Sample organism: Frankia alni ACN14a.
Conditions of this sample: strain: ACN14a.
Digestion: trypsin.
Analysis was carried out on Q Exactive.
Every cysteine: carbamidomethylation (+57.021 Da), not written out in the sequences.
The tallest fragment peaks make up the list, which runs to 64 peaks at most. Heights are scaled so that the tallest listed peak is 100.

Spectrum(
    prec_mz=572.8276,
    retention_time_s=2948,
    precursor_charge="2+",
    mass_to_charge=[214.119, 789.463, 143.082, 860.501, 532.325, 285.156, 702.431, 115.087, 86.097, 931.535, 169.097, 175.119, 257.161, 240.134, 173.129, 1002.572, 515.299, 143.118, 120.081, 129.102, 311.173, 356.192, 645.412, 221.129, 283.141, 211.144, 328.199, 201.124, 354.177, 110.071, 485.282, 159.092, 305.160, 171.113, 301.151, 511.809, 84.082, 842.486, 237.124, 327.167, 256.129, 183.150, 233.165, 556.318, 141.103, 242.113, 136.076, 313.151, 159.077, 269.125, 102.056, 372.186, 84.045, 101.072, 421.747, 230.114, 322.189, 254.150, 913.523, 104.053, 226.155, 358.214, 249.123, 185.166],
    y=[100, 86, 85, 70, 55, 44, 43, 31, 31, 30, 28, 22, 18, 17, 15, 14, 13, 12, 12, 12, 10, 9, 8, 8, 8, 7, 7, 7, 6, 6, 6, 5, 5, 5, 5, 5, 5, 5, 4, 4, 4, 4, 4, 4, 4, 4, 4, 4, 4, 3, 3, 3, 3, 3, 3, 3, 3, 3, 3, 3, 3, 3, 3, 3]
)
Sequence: AAAAASGLPLFR
Assignment confidence: 0.99
Alternatives: none
Chemical formula: C52H85N15O14
Theoretical neutral mass: 1143.6400 Da
Precursor error: +0.5 ppm
Share of listed intensity explained: 78%
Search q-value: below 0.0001
Neutral mass: 1143.641 Da
Order taken from the database: P9-L10
Assignments: 175.119 is y1 +R | 322.189 is y2 +F | 532.325 is y4 +PL | 645.412 is y5 +L | 702.431 is y6 +G | 789.463 is y7 +S | 860.501 is y8 +A | 931.535 is y9 +A | 1002.572 is y10 +A | 143.082 is b2 +AA | 214.119 is b3 +A | 285.156 is b4 +A | 356.192 is b5 +A | 305.160 is y2-NH3 | 515.299 is y4-NH3 | 842.486 is y8-H2O | 421.747 is y8-H2O(2+) | 913.523 is y9-H2O | 115.087 is a2 | 257.161 is a4 | 328.199 is a5 | 143.118 is int(GL-CO) | 159.077 is int(AS) | 171.113 is int(GL) | 183.150 is int(LP-CO) | 211.144 is int(LP) | 230.114 is int(AAS) | 301.151 is int(AAAS) | 358.214 is int(PLF) | 86.097 is imm(L/I) | 120.081 is imm(F)